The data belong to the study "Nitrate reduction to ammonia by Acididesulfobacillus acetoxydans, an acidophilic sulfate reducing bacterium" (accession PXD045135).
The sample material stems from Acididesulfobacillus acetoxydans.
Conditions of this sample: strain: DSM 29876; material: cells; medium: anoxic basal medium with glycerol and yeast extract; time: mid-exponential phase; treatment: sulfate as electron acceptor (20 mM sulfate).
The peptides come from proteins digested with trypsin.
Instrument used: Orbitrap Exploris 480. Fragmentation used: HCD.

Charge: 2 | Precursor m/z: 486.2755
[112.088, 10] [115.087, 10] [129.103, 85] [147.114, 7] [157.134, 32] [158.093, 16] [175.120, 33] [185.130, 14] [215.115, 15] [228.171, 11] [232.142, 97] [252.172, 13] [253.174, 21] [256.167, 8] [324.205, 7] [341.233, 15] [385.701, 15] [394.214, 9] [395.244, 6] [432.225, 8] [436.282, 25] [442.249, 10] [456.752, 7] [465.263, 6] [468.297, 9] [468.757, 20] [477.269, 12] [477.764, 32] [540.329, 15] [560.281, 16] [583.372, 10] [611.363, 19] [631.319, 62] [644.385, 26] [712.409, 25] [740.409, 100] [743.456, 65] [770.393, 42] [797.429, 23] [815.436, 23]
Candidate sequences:
1. ALRAQAEGR - very high
Modifications: none
Formula: C39H70N16O13
Precursor mass error: +5.8 ppm
Bonds covered: 7 of 8
Precursor neutral mass: 970.536 Da
Assigned peaks: 175.120 is y1, 232.142 is y2, 432.225 is y4, 560.281 is y5, 631.319 is y6, 394.214 is y7++, 185.130 is b2, 341.233 is b3, 540.329 is b5, 611.363 is b6, 740.409 is b7, 797.429 is b8, 158.093 is y1-NH3, 215.115 is y2-NH3, 770.393 is y7-NH3, 385.701 is y7-NH3++, 324.205 is b3-NH3, 395.244 is b4-NH3, 157.134 is a2, 583.372 is a6, 712.409 is a7, 477.269 is precursor-H2O++, 477.764 is precursor-NH3++, 112.088 is imm. R-NH3